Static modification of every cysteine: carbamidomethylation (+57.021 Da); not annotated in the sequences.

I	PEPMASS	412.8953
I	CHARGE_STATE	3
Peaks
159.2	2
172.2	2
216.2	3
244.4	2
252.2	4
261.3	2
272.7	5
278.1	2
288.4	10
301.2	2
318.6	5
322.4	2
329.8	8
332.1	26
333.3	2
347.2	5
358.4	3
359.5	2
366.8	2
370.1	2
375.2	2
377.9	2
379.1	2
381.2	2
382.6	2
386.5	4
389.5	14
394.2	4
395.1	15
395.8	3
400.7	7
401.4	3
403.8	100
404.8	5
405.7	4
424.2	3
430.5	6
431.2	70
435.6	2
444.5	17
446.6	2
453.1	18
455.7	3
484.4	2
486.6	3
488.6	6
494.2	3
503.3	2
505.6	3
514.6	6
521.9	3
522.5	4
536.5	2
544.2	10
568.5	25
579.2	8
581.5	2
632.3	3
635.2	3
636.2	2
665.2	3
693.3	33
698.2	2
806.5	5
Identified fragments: 332.1 y3 +ANK, 431.2 y4 +V, 544.2 y5 +I, 329.8 y6²⁺ +N, 579.2 b6, 693.3 b7 +N, 347.2 b7²⁺, 403.8 b8²⁺ +I, 453.1 b9²⁺ +V, 395.1 b8-NH3²⁺ or b8-H2O²⁺, 444.5 b9-H2O²⁺ or b9-NH3²⁺
Sequences that fit: {"HVGDLGNIVANK": "secure, 99%"}
Modified residues: none; Monoisotopic mass: 1235.6622 Da; Intensity explained: 61%; Bonds covered: 4 of 11; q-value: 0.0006; Observed mass: 1235.664 Da; Residues the ladder does not order: H1-G6, A10-K12

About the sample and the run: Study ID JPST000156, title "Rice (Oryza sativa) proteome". Sample organism: Oryza sativa. Sample details: material: undifferentiated cultured cells; extract: tryptic digest; fraction: IEF fraction 4. Proteolytic enzyme: trypsin. MS instrument: LTQ Orbitrap. MS2 resolution: low (0.5 m/z tolerance).